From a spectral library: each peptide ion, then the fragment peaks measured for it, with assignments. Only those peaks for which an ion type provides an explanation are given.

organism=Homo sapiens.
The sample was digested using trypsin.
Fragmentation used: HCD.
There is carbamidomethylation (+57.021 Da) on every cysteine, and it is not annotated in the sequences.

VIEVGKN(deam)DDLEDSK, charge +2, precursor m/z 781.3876
<pre>
- 185.166   100 a2
- 234.146   82 y2
- 1121.501   77 y10
- 213.161   76 b2
- 610.790   51 y11^2
- 675.308   47 y12^2
- 1349.602   41 y12
- 342.202   30 b3
- 591.302   26 y5
- 129.102   23 y1-H2O
- 706.323   22 y6
- 666.299   18 y12-H2O^2
- 1220.584   17 y11
- 147.114   14 y1
- 216.136   11 y2-H2O
- 243.134   11 int. IE
</pre>
How sure: 0.99

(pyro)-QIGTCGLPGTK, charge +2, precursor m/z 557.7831
<pre>
- 402.235   100 y4
- 572.340   33 y6
- 732.371   28 y7
- 383.193   25 b4
- 365.182   21 b4-H2O
- 131.082   19 int. GT-CO
- 197.129   15 a2
- 436.718   11 y9-H2O^2
- 384.223   10 y4-H2O
- 305.182   9 y3
- 256.129   9 int. PGT
- 366.690   8 y7^2
- 133.043   8 immonium C(cam)
- 159.076   8 int. GT
- 129.102   7 y1-H2O
- 225.124   7 b2
- 147.113   6 y1
- 248.161   6 y2
- 515.320   5 y5
- 141.066   5 int. GT-H2O
- 230.150   5 y2-H2O
- 218.060   5 int. CG
- 355.198   4 a4
- 582.234   4 b6-H2O
- 890.439   4 y9
- 130.086   4 y1-NH3
- 525.213   4 b5-H2O
- 331.143   4 int. CGL
- 600.245   3 b6
- 282.145   3 b3
- 155.081   3 int. PG
</pre>
How sure: 0.99

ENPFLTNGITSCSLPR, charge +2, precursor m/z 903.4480
<pre>
- 1205.595   100 y11
- 1104.548   54 y10
- 217.133   52 int. PF-CO
- 820.395   48 y7
- 245.129   47 int. PF
- 990.500   44 y9
- 1318.672   40 y12
- 244.093   39 b2
- 272.172   33 y2
- 175.119   29 y1
- 358.213   24 int. PFL
- 323.135   22 b3-H2O
- 719.354   19 y6
- 470.204   14 b4-H2O
- 102.056   14 a1
- 471.189   13 b4-NH3
- 584.279   13 b5-NH3
- 933.478   13 y8
- 226.082   13 b2-H2O
- 781.899   12 y14^2
- 120.081   8 immonium F
- 1465.726   8 y13
- 1188.578   7 y11-NH3
- 460.219   7 a4
- 488.212   7 b4
- 772.900   7 y14-H2O^2
- 341.149   6 b3
</pre>
How sure: 0.99